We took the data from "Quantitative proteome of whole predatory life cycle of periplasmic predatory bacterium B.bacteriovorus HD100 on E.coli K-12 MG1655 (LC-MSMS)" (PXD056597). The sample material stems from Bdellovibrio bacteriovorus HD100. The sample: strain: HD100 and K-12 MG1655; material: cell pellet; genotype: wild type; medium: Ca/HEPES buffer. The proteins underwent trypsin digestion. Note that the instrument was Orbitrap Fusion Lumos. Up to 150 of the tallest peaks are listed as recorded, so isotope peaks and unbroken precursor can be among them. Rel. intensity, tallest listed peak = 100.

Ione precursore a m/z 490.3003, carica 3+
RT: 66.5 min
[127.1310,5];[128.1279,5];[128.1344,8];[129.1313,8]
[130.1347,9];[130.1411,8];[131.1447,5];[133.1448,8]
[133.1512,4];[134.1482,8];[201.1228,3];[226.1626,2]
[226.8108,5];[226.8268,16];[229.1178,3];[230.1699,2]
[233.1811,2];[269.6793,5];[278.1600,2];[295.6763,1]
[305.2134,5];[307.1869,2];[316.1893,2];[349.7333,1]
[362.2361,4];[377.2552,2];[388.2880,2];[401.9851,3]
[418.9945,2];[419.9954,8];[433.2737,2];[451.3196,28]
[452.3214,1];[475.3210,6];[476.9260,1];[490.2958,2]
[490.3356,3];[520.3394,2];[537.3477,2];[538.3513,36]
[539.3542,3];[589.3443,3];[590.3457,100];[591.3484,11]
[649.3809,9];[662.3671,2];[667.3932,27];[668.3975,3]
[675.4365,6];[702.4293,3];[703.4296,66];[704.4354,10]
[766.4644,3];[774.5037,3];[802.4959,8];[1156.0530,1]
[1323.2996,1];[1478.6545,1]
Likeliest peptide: [TMTpro]-GLDLVESK[TMTpro] (prob. 0.99)
Modifications: a TMTpro tag on the N-terminus and a TMTpro tag on K8 | Monoisotopic mass: 1467.8794 Da | Error: -0.2 ppm | Bond coverage: 7 of 7 | Taxon: Bdellovibrio bacteriovorus | Precursor neutral mass: 1467.879 Da
Peaks accounted for: tag reporter (127.1310) | tag reporter (128.1279) | tag reporter (128.1344) | tag reporter (129.1313) | tag reporter (130.1347) | tag reporter (130.1411) | tag reporter (131.1447) | tag reporter (133.1448) | tag reporter (133.1512) | tag reporter (134.1482) | internal-LD-CO (201.1228) | y1^2 (226.1626) | internal-LD (229.1178) | y2^2 (269.6793) | whole tag (305.2134) | b1 (362.2361) | y1 (451.3196) | y1 M+1 (452.3214) | b2 (475.3210) | prec^3 (490.2958) | y2-H2O (520.3394) | y2 (538.3513) | y2 M+1 (539.3542) | b3 (590.3457) | b3 M+1 (591.3484) | y3-H2O (649.3809) | y3 (667.3932) | y3 M+1 (668.3975) | a4 (675.4365) | b4 (703.4296) | b4 M+1 (704.4354) | y4 (766.4644) | a5 (774.5037) | b5 (802.4959)